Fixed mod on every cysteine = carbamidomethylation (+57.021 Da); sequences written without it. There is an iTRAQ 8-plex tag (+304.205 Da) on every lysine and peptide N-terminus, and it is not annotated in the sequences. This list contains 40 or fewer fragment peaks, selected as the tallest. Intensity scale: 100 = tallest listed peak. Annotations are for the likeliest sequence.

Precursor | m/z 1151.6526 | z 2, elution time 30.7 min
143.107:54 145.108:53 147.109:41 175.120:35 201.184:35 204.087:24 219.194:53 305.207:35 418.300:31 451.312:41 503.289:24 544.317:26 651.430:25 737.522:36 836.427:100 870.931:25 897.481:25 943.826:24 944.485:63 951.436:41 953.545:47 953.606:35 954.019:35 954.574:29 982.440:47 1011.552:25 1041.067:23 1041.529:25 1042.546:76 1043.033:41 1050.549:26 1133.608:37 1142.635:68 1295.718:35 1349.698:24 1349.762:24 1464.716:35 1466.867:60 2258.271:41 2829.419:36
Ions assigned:
m/z 175.120: y(1)
m/z 503.289: y(5)
m/z 836.427: y(8)
m/z 951.436: y(9)
m/z 1349.698: y(13)
m/z 1464.716: y(14)
m/z 737.522: b(1)
m/z 953.606: b(3)
m/z 1466.867: b(8)
m/z 1142.635: precursor-H2O++
Ranking: {"KTDTLIADFGESAIGR": 0.90}
Modified residues: only the fixed ones
Chemical formula: C87[13C]14H168N26[15N]2O32
Theoretical neutral mass: 2301.2790 Da
Precursor mass error: +5.1 ppm
Matched intensity: 29%
Bond coverage: 7 of 15
Neutral mass: 2301.291 Da
Residues the ladder does not order: T4-A7, F9-E11, S12-G15

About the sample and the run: The origin of the sample is Arachis hypogaea. Sample conditions: run type: fraction series; material: shell; extract: high-pH reversed-phase peptide fraction; itraq channels: mixed treatment conditions. Protein digestion was performed with trypsin. Instrument for these spectra: TripleTOF 5600.